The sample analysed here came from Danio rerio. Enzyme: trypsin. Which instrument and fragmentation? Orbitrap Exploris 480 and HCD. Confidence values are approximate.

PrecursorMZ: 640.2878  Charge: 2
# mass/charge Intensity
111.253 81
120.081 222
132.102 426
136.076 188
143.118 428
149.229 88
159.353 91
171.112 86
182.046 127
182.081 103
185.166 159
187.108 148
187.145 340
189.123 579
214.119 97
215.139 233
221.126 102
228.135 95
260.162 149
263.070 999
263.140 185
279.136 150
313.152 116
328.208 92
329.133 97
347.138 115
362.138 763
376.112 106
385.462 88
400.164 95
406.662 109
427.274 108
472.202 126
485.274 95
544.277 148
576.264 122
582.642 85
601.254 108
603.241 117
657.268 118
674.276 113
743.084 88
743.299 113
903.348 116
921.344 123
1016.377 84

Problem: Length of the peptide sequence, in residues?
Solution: Residue count: 12.

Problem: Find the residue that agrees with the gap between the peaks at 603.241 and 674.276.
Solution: Gap: 71.035 | Match: alanine (A) | Residue mass: 71.037

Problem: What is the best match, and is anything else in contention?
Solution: LNEDMAC(cam)SVAGI 0.99

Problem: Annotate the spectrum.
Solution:
* 132.102 = y1
* 189.123 = y2
* 260.162 = y3
* 228.135 = b2
* 472.202 = b4
* 603.241 = b5
* 674.276 = b6
* 921.344 = b8
* 171.112 = y2-H2O
* 903.348 = b8-H2O
* 347.138 = int(C(cam)SV)

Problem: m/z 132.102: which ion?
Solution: m/z 132.102 = y1; the last residue (I), charge 1+.

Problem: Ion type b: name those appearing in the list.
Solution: b2, b4, b5, b6 and b8.

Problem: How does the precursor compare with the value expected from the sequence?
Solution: The deviation from the calculated m/z of 640.2865 is +2.0 ppm.

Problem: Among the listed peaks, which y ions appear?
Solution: y1, y2 and y3.